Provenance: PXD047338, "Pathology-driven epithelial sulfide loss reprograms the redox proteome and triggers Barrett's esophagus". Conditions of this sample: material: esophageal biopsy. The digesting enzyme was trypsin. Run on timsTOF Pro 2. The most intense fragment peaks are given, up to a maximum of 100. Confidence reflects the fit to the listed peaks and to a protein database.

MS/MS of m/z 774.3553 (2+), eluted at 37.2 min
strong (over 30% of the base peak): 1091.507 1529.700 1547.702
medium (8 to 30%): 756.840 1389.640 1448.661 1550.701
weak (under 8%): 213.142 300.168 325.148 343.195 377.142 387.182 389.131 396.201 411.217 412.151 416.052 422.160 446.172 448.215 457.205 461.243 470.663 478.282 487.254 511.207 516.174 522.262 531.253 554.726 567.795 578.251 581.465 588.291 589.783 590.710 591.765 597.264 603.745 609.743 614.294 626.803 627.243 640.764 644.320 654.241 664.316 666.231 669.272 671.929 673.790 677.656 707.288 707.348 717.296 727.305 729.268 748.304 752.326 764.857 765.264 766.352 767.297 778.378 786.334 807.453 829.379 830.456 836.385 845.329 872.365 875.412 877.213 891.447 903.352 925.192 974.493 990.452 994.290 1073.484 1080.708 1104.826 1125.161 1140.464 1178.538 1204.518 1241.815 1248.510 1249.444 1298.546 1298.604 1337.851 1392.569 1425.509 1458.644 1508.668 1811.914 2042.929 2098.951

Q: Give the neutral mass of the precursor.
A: (m/z − 1.00728) × 2 = 1546.696 Da.

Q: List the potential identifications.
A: {"TGPNSPDTANDGFVR": 0.99}

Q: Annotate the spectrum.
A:
457.205: b5
461.243: y4-NH3
478.282: y4
589.783: y11^2+
669.272: b7
707.348: y6
752.326: b8-H2O
778.378: y7
1073.484: y10-H2O
1091.507: y10
1178.538: y11
1389.640: y13
1547.702: parent

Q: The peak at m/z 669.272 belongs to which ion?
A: That peak, m/z 669.272, is b7: the first 7 residues (TGPNSPD), charge 1+.

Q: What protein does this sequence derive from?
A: Heterogeneous nuclear ribonucleoprotein H (HNRNPH1, P31943), residues 100 to 114 (other genes whose proteins hold it: 1).